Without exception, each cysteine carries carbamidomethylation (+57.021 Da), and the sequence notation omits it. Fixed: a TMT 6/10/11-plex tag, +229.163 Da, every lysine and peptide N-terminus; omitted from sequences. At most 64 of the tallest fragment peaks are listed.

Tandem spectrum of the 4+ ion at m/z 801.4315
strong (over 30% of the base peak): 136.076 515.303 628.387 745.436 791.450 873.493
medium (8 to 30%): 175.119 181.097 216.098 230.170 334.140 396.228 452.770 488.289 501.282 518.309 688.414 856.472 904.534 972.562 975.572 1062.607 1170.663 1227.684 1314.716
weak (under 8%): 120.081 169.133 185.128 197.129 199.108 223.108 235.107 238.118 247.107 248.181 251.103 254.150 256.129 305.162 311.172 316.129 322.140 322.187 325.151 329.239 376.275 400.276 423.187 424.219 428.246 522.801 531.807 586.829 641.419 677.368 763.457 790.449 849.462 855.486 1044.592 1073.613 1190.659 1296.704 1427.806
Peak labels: {"y1 +R": 175.119, "y2 +F": 322.187, "y4 +PV": 518.309, "y6 +GL": 688.414, "y7 +G": 745.436, "y8 +Q": 873.493, "y9 +V": 972.562, "y10 +T": 1073.613, "y11 +P": 1170.663, "y12 +G": 1227.684, "y13 +S": 1314.716, "y14 +I": 1427.806, "b1 +V": 329.239, "b2 +A": 400.276, "b3 +D": 515.303, "b4 +I": 628.387, "b5 +Y": 791.450, "b6 +L": 904.534, "b7 +A": 975.572, "b8 +S": 1062.607, "b9 +Q": 1190.659, "y2-NH3": 305.162, "y4-NH3": 501.282, "y8-NH3": 856.472, "y13-H2O": 1296.704, "b8-H2O": 1044.592, "a5": 763.457, "int PV-CO": 169.133, "int PT-H2O": 181.097, "int LA": 185.128, "int PV": 197.129, "int PT": 199.108, "int SQ": 216.098, "int SY-CO": 223.108, "int YA": 235.107, "int GPT-H2O": 238.118, "int SY": 251.103, "int GPT": 256.129, "int SYA": 322.140, "int TSYA": 423.187, "Imm-F": 120.081, "Imm-Y": 136.076, "whole tag": 230.170}
First choice: VADIYLASQYTSYAISGPTVQGGLPVFR [0.99]
PTMs: only the fixed ones | Mass error: +1.7 ppm | Share of listed intensity explained: 83% | Bonds covered: 21 of 27 | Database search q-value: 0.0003 | Protein's organism: Homo sapiens | Measured neutral mass: 3201.697 Da | Stretches of unproven order: Y10-A14, G23-L24, P25-V26

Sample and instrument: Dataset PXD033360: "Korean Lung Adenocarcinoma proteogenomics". The sample material stems from Homo sapiens. Experimental condition: material: lung tissue; clinical group: never-smoker lung adenocarcinoma without EGFR or ALK alteration; extract: tryptic peptides, high-pH reversed-phase fraction, global proteome; fraction: 20. Enzymatic digestion was performed using trypsin. MS2 spectra: HCD, acquired on Q Exactive.